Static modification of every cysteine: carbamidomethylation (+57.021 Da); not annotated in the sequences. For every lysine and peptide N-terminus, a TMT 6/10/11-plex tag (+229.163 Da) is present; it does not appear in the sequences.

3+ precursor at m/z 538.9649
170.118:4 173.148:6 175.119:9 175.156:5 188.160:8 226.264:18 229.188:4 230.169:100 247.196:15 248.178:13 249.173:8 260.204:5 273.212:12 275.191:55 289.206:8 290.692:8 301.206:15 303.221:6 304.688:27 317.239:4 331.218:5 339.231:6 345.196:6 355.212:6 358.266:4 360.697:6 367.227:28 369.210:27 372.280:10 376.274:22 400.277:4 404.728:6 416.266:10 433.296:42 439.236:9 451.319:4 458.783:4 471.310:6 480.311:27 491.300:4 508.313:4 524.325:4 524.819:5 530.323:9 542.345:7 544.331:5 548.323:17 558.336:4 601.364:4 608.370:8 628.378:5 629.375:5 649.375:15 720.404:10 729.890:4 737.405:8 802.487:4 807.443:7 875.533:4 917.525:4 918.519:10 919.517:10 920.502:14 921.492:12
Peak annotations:
* 376.274 = y(1)
* 433.296 = y(2)
* 548.323 = y(3)
* 649.375 = y(4)
* 720.404 = y(5)
* 807.443 = y(6)
* 367.227 = b(1)
* 480.311 = b(2)
* 608.370 = b(3)
* 304.688 = b(3) 2+
* 737.405 = b(4)
* 369.210 = b(4) 2+
* 404.728 = b(5) 2+
* 358.266 = y(1)-H2O
* 416.266 = y(2)-NH3
* 360.697 = b(4)-NH3 2+
* 439.236 = b(6)-H2O 2+
* 339.231 = a(1)
* 230.169 = cleaved tag
Top candidate: HLQEASATDGK
Posterior probability: 99%
PTMs: only the fixed ones; Theoretical neutral mass: 1613.8779 Da; Error: -3.1 ppm; Matched intensity: 51%; Bonds covered: 10 of 10; Organism: Homo sapiens; Residues whose order the peaks leave open: none

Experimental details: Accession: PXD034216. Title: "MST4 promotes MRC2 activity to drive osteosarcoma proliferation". Sample source (organism): Homo sapiens. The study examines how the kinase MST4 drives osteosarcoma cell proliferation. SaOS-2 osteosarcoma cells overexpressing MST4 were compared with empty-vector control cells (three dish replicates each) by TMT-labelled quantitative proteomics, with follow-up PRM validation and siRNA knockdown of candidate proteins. Sample conditions: strain: SaOS-2; material: osteosarcoma cells; tmt mix: MST4 overexpression and empty vector control, three replicates each. Cleaved with trypsin. Spectra were acquired by HCD fragmentation; the instrument was Orbitrap Fusion.